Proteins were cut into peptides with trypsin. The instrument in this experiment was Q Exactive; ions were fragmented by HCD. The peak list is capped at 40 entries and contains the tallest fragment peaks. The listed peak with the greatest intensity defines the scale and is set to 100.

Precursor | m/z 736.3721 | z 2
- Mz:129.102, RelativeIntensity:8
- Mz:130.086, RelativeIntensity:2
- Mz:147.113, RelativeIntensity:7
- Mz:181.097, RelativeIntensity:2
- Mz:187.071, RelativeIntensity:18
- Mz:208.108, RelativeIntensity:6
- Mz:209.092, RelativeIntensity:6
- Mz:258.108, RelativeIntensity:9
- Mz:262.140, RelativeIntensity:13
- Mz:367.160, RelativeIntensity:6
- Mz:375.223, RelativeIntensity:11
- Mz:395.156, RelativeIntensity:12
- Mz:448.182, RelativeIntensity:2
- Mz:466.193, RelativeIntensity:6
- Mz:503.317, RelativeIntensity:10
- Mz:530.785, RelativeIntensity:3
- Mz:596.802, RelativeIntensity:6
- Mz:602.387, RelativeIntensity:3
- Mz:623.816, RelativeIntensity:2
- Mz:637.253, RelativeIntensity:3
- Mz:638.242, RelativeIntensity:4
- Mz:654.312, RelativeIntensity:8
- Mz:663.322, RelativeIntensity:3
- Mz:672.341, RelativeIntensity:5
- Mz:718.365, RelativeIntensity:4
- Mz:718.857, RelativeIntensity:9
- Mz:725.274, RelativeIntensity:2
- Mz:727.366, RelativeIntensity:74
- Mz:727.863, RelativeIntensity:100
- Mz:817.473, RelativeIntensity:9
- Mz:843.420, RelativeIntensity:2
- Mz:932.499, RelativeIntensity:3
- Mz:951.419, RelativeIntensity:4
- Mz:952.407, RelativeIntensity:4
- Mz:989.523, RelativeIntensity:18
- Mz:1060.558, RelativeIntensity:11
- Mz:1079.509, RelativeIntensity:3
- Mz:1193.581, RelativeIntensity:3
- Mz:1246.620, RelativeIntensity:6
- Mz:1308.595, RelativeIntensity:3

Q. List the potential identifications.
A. QPGEAGDSQVKIDK [99%]

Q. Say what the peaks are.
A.
- y1-H2O, 129.102
- y1-NH3, 130.086
- y1, 147.113
- int GE, 187.071
- b2-H2O, 208.108
- b2-NH3, 209.092
- int GEA, 258.108
- y2, 262.140
- y3, 375.223
- b4-NH3, 395.156
- b5-NH3, 466.193
- y4, 503.317
- y10^2, 530.785
- b12-H2O^2, 596.802
- y5, 602.387
- y12^2, 623.816
- b7-H2O, 637.253
- b7-NH3, 638.242
- b13-H2O^2, 654.312
- b13^2, 663.322
- y13^2, 672.341
- b8-NH3, 725.274
- parent-H2O^2, 727.366
- parent-NH3^2, 727.863
- y7, 817.473
- y8, 932.499
- b10-H2O, 951.419
- b10-NH3, 952.407
- y9, 989.523
- y10, 1060.558
- b11-H2O, 1079.509
- b12-NH3, 1193.581
- y12, 1246.620
- b13-NH3, 1308.595

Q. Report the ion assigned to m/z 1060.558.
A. Peak m/z 1060.558 -> y10: the last 10 residues (AGDSQVKIDK), charge 1+.

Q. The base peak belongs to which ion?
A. m/z 727.863 = parent-NH3^2; the whole peptide after loss of ammonia.

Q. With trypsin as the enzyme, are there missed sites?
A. No cut occurred after K11, so the count is 1.